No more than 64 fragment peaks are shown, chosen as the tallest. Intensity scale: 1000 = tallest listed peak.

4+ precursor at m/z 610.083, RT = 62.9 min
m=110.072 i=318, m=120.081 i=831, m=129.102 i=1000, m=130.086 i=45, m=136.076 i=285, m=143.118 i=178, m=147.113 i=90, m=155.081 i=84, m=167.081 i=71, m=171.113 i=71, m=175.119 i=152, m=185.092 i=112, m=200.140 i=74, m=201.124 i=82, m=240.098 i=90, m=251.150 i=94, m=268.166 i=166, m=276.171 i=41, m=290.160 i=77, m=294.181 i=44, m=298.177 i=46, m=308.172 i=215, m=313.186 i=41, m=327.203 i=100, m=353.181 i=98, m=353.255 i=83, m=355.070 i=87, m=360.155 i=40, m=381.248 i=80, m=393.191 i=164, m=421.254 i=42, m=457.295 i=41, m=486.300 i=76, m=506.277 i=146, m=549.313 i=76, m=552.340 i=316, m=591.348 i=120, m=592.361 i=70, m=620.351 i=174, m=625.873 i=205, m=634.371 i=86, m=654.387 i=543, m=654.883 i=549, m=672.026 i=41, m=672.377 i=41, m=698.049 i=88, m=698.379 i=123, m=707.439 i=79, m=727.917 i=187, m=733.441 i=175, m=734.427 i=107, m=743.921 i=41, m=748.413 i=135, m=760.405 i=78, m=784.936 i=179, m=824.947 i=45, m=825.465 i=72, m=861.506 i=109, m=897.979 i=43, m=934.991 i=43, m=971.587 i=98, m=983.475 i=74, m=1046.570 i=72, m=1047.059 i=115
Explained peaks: y1 +R 175.119; y3 +SM 393.191; y4 +I 506.277; y5 +K 634.371; y9²⁺ 552.340; y10²⁺ +F 625.873; y11²⁺ +G 654.387; y12²⁺ +F 727.917; y13²⁺ +N 784.936; y17³⁺ 672.026; b2 +(-17.03)-QQ 240.098; b3 +L 353.181; b9 983.475; y16-NH3²⁺ 934.991; int(QLA) 313.186; imm(F) 120.081; y11²⁺ isotope 654.883
First choice: (-17.03)-QQLAKETSNFGFSLLRKISMR
Estimated probability: 0.99
Matched intensity: 40%
Source protein: Protein Z-dependent protease inhibitor (SERPINA10, Q9UK55)
Location: 73-93

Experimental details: The specimen is from Homo sapiens. The proteins underwent trypsin digestion. Fragmentation was done with HCD.